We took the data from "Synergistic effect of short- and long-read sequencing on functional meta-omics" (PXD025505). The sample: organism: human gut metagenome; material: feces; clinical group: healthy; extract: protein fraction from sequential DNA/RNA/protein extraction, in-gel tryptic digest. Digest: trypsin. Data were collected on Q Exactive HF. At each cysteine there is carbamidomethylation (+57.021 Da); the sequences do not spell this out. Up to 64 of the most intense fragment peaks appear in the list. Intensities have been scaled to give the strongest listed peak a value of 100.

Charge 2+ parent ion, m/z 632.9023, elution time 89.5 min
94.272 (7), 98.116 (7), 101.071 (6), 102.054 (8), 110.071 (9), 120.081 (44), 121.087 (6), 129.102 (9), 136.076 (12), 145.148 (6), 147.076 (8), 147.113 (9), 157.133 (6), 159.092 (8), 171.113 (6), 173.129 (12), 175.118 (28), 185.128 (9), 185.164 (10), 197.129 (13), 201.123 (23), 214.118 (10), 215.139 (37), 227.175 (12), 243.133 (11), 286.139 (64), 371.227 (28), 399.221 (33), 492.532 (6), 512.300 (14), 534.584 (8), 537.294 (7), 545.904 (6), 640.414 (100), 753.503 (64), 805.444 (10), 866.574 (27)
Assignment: LGDLILPIAAIR
Confidence: uncertain, 50%
Close rivals: IGDLILPIAAIR [uncertain, 50%]
The I/L forms fit the peaks equally well.
Observed mass: 1263.790 Da
Annotated peaks for the leading candidate: 157.13 = int. IA-CO, 171.11 = b_2, 175.12 = y_1, 185.13 = int. IA, 227.18 = int. LI, 286.14 = b_3, 371.23 = a_4, 399.22 = b_4, 512.30 = b_5, 640.41 = y_6, 753.50 = y_7, 866.57 = y_8